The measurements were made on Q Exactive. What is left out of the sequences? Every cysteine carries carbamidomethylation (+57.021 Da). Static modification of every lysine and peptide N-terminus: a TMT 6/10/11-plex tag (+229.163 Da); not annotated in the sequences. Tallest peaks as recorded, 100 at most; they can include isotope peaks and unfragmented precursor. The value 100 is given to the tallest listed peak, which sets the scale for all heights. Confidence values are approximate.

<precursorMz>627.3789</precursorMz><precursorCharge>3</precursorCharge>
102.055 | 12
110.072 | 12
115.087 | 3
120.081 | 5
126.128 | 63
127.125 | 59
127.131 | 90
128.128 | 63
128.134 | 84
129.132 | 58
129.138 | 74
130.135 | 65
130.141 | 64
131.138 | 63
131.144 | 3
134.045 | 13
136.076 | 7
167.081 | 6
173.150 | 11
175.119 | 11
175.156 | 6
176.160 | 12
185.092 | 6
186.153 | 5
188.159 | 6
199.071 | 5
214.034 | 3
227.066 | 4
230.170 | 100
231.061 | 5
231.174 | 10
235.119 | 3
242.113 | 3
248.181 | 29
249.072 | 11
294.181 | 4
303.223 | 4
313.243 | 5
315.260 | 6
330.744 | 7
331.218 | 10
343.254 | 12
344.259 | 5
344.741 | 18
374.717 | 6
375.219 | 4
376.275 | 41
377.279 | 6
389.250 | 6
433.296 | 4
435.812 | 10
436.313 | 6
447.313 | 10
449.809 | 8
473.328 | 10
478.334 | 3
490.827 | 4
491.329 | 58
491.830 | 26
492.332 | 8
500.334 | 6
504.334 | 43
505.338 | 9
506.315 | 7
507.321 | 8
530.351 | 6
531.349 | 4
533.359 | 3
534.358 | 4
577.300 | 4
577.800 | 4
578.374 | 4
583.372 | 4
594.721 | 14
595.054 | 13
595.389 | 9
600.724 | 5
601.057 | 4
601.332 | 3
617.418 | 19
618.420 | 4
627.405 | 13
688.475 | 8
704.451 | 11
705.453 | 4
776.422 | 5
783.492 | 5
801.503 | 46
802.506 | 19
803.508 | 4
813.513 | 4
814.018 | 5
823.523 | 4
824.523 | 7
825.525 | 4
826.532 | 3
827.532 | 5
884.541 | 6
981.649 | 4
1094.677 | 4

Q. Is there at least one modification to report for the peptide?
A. Yes, it has phosphorylation on T5.

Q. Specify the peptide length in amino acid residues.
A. Length: 11 residues.

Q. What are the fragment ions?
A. 376.28 y1 +K | 447.31 y2 +A | 504.33 y3 +G | 617.42 y4 +I | 704.45 y5 +S | 801.50 y6 +P | 331.22 b1 +T | 688.48 b2 +K | 344.74 b2++ | 449.81 b4++ +PL | 783.49 y6-H2O | 884.54 y7-H3PO4 | 1094.68 y9-H3PO4 | 981.65 b5-H3PO4 | 491.33 b5-H3PO4++ | 583.37 b7-H3PO4++ | 303.22 a1 | 594.72 precursor-H3PO4+++ | 230.17 intact tag | 126.13 reporter ion | 127.13 reporter ion | 127.13 reporter ion | 128.13 reporter ion | 128.13 reporter ion | 129.13 reporter ion | 129.14 reporter ion | 130.14 reporter ion | 130.14 reporter ion | 131.14 reporter ion | 131.14 reporter ion | 231.17 intact tag 13C | 377.28 y1 13C | 491.83 b5-H3PO4++ 13C | 492.33 b5-H3PO4++ 13C2 | 505.34 y3 13C | 595.05 precursor-H3PO4+++ 13C | 595.39 precursor-H3PO4+++ 13C2 | 618.42 y4 13C | 705.45 y5 13C | 802.51 y6 13C | 803.51 y6 13C2

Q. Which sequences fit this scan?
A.
1. TKPLT(+79.97)PSIGAK, probability 0.99

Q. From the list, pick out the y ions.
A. y1, y2, y3, y4, y5 and y6.

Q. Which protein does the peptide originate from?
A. Cyclin-dependent kinase 13 (CDK13, Q14004), residues 584 to 594.